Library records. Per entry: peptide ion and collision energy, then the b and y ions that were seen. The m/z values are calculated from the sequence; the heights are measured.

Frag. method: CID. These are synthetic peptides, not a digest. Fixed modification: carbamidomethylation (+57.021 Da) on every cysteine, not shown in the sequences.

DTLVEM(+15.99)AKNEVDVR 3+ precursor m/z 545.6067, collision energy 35
    175.119 2 <y1+>
    217.082 12 <b2+>
    244.645 2 <y4++>
    274.187 22 <y2+>
    330.166 9 <b3+>
    366.188 5 <y6++>
    389.214 18 <y3+>
    429.234 12 <b4+>
    430.235 6 <y7++>
    452.726 9 <b8++>
    465.754 3 <y8++>
    488.283 17 <y4+>
    509.747 5 <b9++>
    539.271 7 <y9++>
    558.277 2 <b5+>
    574.269 18 <b10++>
    603.793 54 <y10++>
    617.325 4 <y5+>
    623.803 9 <b11++>
    653.327 87 <y11++>
    681.316 9 <b12++>
    705.312 2 <b6+>
    709.869 100 <y12++>
    730.851 1 <b13++>
    731.368 18 <y6+>
    760.393 1 <y13++>
    776.349 4 <b7+>
    904.444 3 <b8+>

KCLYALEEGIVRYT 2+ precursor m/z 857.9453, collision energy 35
    283.129 2 <y2+>
    289.133 6 <b2+>
    402.217 5 <b3+>
    419.227 2 <y7++>
    439.230 24 <y3+>
    483.748 2 <y8++>
    504.247 2 <b8++>
    532.758 3 <b9++>
    538.298 31 <y4+>
    540.290 4 <y9++>
    565.280 13 <b4+>
    575.809 3 <y10++>
    589.300 3 <b10++>
    636.317 19 <b5+>
    638.834 3 <b11++>
    651.382 14 <y5+>
    657.340 3 <y11++>
    708.404 62 <y6+>
    713.882 6 <y12++>
    716.884 60 <b12++>
    749.401 33 <b6+>
    793.898 5 <y13++>
    798.416 100 <b13++>
    837.446 60 <y7+>
    878.444 18 <b7+>
    966.489 75 <y8+>
    1007.487 27 <b8+>
    1064.508 8 <b9+>
    1079.573 67 <y9+>
    1150.610 76 <y10+>
    1177.592 21 <b10+>
    1276.661 24 <b11+>
    1313.674 48 <y11+>
    1426.758 41 <y12+>
    1432.762 1 <b12+>
    1586.788 43 <y13+>

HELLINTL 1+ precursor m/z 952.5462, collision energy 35
    267.109 2 <b2+>
    347.193 2 <y3+>
    380.193 16 <b3+>
    460.277 2 <y4+>
    493.277 53 <b4+>
    573.361 2 <y5+>
    606.361 100 <b5+>
    686.445 11 <y6+>
    720.404 56 <b6+>
    815.487 2 <y7+>
    821.452 69 <b7+>

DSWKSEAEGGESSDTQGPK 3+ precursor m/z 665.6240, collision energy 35
    203.066 2 <b2+>
    244.166 9 <y2+>
    259.124 1 <b4++>
    301.187 16 <y3+>
    302.640 3 <b5++>
    366.680 2 <y7++>
    389.146 5 <b3+>
    402.680 2 <b7++>
    410.196 12 <y8++>
    429.246 6 <y4+>
    467.201 4 <b8++>
    474.717 3 <y9++>
    495.712 4 <b9++>
    503.228 6 <y10++>
    517.241 6 <b4+>
    524.223 18 <b10++>
    530.293 15 <y5+>
    531.739 22 <y11++>
    588.744 100 <b11++>
    596.260 7 <y12++>
    604.273 4 <b5+>
    631.778 5 <y13++>
    632.260 57 <b12++>
    645.320 41 <y6+>
    675.776 3 <b13++>
    696.300 2 <y14++>
    732.352 56 <y7+>
    733.315 47 <b6+>
    739.816 7 <y15++>
    783.813 14 <b15++>
    803.863 5 <y16++>
    804.352 18 <b7+>
    819.384 82 <y8+>
    847.842 30 <b16++>
    876.353 11 <b17++>
    896.903 7 <y17++>
    933.395 28 <b8+>
    940.419 1 <y18++>
    948.427 9 <y9+>
    990.416 11 <b9+>
    1005.448 3 <y10+>
    1047.438 9 <b10+>
    1062.470 5 <y11+>
    1176.480 7 <b11+>

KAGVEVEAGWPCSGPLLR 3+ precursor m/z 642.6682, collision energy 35
    356.229 3 <b4+>
    450.242 100 <y8++>
    498.340 3 <y4+>
    514.264 19 <b10++>
    543.282 3 <y9++>
    555.361 5 <y5+>
    562.790 2 <b11++>
    571.792 1 <y10++>
    584.340 2 <b6+>
    607.311 2 <y11++>
    686.322 3 <b13++>
    713.383 2 <b7+>
    714.832 2 <b14++>
    784.420 2 <b8+>
    785.888 1 <y14++>
    802.424 5 <y7+>
    841.441 6 <b9+>
    876.443 2 <b17++>
    899.477 37 <y8+>
    1027.521 33 <b10+>

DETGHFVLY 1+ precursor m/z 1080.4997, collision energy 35
    540.205 14 <b5+>
    678.361 3 <y5+>
    687.273 44 <b6+>
    735.382 2 <y6+>
    786.342 88 <b7+>
    836.430 5 <y7+>
    899.426 100 <b8+>
    965.473 3 <y8+>

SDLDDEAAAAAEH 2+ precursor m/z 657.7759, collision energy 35
    285.119 11 <y2+>
    316.150 3 <b3+>
    356.156 62 <y3+>
    385.177 3 <y8++>
    427.194 71 <y4+>
    431.177 5 <b4+>
    498.231 83 <y5+>
    500.204 3 <y10++>
    546.204 5 <b5+>
    556.746 3 <y11++>
    569.268 100 <y6+>
    614.260 43 <y12++>
    640.305 63 <y7+>
    675.247 3 <b6+>
    746.284 32 <b7+>
    817.321 40 <b8+>
    884.374 2 <y9+>
    888.358 49 <b9+>
    959.395 62 <b10+>
    1030.432 12 <b11+>
    1159.475 6 <b12+>

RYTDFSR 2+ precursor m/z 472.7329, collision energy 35
    175.119 8 <y1+>
    409.219 94 <y3+>
    421.219 1 <b3+>
    524.246 2 <y4+>
    536.246 100 <b4+>
    625.294 5 <y5+>
    683.315 9 <b5+>
    770.347 11 <b6+>
    788.357 14 <y6+>

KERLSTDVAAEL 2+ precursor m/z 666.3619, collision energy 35
    258.145 1 <b2+>
    261.145 4 <y2+>
    332.182 3 <y3+>
    358.208 3 <b6++>
    403.219 3 <y4+>
    414.246 3 <b3+>
    415.722 2 <b7++>
    465.256 7 <b8++>
    500.775 21 <b9++>
    502.287 12 <y5+>
    527.330 15 <b4+>
    536.293 55 <b10++>
    600.815 100 <b11++>
    602.314 16 <y11++>
    614.362 9 <b5+>
    617.314 16 <y6+>
    715.410 5 <b6+>
    718.362 2 <y7+>
    805.394 4 <y8+>
    830.437 25 <b7+>
    918.478 1 <y9+>
    929.505 20 <b8+>
    1000.542 21 <b9+>
    1071.579 21 <b10+>
    1074.579 3 <y10+>
    1203.622 4 <y11+>

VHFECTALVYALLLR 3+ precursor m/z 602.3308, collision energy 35
    175.119 6 <y1+>
    288.203 48 <y2+>
    374.739 15 <y6++>
    387.666 1 <b6++>
    401.287 49 <y3+>
    423.184 4 <b7++>
    424.274 10 <y7++>
    479.726 33 <b8++>
    480.816 6 <y8++>
    513.246 3 <b4+>
    514.371 40 <y4+>
    516.334 3 <y9++>
    529.260 46 <b9++>
    585.408 31 <y5+>
    610.792 9 <b10++>
    646.311 52 <b11++>
    646.873 7 <y11++>
    673.276 1 <b5+>
    702.853 67 <b12++>
    711.395 2 <y12++>
    748.472 59 <y6+>
    759.395 100 <b13++>
    774.324 2 <b6+>
    815.937 74 <b14++>
    845.361 10 <b7+>
    847.540 16 <y7+>
    958.445 21 <b8+>
    960.624 6 <y8+>
    1057.514 15 <b9+>

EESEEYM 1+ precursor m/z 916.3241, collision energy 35
    259.092 1 <b2+>
    313.122 2 <y2+>
    346.124 17 <b3+>
    442.164 3 <y3+>
    475.167 5 <b4+>
    571.207 2 <y4+>
    604.210 33 <b5+>
    658.239 9 <y5+>
    767.273 100 <b6+>

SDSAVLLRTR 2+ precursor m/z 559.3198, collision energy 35
    175.119 1 <y1+>
    276.167 1 <y2+>
    329.722 1 <y5++>
    361.135 2 <b4+>
    379.256 2 <y6++>
    414.774 3 <y7++>
    432.268 2 <y3+>
    458.290 100 <y8++>
    460.204 2 <b5+>
    515.804 1 <y9++>
    545.352 3 <y4+>
    573.288 1 <b6+>
    658.436 3 <y5+>
    842.473 2 <b8+>
    943.521 3 <b9+>

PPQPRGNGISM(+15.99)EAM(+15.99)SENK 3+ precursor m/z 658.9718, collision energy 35
    261.156 33 <y2+>
    323.171 11 <b3+>
    459.251 33 <b9++>
    477.230 22 <y4+>
    502.767 11 <b10++>
    576.325 22 <b5+>
    624.266 22 <y5+>
    640.806 33 <b12++>
    676.325 22 <b13++>
    695.303 33 <y6+>
    749.842 22 <b14++>
    793.359 22 <b15++>
    824.345 22 <y7+>
    826.872 100 <y15++>
    857.880 89 <b16++>
    890.901 33 <y16++>
    914.901 56 <b17++>
    917.495 22 <b9+>
    939.428 100 <y17++>
    1058.413 22 <y9+>

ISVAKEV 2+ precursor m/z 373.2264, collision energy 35
    118.086 22 <y1+>
    201.123 7 <b2+>
    247.129 14 <y2+>
    300.192 6 <b3+>
    314.687 18 <b6++>
    316.684 2 <y6++>
    499.324 37 <b5+>
    545.329 5 <y5+>
    628.366 100 <b6+>
    632.361 6 <y6+>